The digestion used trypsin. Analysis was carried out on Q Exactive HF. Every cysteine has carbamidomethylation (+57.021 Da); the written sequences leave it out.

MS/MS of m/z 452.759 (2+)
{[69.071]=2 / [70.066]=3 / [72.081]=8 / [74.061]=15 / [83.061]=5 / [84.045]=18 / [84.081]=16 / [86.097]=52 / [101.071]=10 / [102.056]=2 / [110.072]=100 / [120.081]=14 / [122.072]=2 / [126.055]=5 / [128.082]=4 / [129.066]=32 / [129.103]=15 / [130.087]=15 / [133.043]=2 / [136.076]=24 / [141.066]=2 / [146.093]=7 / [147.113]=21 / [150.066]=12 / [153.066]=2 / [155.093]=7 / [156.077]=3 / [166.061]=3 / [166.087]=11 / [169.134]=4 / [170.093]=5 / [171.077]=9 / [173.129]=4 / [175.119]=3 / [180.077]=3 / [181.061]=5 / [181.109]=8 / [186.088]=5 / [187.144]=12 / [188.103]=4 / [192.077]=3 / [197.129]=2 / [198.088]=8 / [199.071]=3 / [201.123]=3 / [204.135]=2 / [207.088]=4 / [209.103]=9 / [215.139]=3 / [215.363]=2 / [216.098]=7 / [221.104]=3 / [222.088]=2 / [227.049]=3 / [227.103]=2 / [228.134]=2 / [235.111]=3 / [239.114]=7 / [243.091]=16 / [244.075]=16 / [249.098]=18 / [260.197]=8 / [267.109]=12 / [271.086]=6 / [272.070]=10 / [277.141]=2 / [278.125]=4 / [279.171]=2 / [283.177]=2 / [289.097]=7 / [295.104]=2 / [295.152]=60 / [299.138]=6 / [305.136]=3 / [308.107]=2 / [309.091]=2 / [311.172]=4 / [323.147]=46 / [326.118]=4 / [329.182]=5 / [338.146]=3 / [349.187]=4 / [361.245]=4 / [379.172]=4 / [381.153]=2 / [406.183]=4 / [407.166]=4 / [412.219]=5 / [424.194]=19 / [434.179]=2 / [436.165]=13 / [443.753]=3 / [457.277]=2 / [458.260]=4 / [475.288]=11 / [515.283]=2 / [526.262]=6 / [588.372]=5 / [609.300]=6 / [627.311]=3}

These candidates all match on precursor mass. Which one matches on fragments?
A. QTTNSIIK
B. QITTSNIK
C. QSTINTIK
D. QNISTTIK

C
How many b and y ions does each candidate match? 2 for A, 2 for B, 6 for C and 3 for D.

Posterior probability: 0.99
Fragment matches:
147.113  y1
260.197  y2
361.245  y3
475.288  y4
588.372  y5
216.098  b2
129.103  y1-H2O
130.087  y1-NH3
457.277  y4-H2O
458.260  y4-NH3
198.088  b2-H2O
199.071  b2-NH3
299.138  b3-H2O
412.219  b4-H2O
526.262  b5-H2O
627.311  b6-H2O
101.071  a1
188.103  a2
443.753  parent-H2O²⁺
74.061  Imm-T
84.045  Imm-Q-NH3
84.081  Imm-K-NH3
86.097  Imm-L/I